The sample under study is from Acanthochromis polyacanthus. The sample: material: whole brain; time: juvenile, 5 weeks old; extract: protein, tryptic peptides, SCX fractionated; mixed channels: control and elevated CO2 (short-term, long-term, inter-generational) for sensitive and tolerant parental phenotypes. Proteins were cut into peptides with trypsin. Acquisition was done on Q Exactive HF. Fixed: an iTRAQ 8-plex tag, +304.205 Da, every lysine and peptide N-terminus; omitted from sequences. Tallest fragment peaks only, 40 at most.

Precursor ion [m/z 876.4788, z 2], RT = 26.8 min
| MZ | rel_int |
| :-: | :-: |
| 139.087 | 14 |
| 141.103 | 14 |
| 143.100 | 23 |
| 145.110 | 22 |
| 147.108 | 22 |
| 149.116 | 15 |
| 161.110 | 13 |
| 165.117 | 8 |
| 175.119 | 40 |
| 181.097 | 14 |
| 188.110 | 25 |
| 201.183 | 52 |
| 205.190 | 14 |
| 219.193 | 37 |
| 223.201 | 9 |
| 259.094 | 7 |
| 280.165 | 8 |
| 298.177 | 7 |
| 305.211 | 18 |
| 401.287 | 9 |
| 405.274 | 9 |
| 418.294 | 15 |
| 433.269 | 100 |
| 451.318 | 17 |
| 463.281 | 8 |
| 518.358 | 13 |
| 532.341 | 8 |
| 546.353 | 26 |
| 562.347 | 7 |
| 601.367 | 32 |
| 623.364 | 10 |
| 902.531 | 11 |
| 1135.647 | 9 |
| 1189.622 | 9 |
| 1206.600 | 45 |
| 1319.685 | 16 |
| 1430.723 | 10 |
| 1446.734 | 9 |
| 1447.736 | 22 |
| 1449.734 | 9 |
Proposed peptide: QLPEYTDAEIIR (90%)
Modifications: only the fixed ones; Theoretical neutral mass: 1750.9408 Da; Share of listed intensity explained: 45%; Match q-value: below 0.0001; Observed mass: 1750.943 Da; Order taken from the database: P3-D7, A8-E9
Explained peaks: 175.119 (y1); 401.287 (y3); 601.367 (y5); 1206.600 (y10); 1319.685 (y11); 433.269 (b1); 546.353 (b2); 1446.734 (b10-18); 1447.736 (b10-17); 405.274 (a1); 518.358 (a2); 305.211 (intact tag)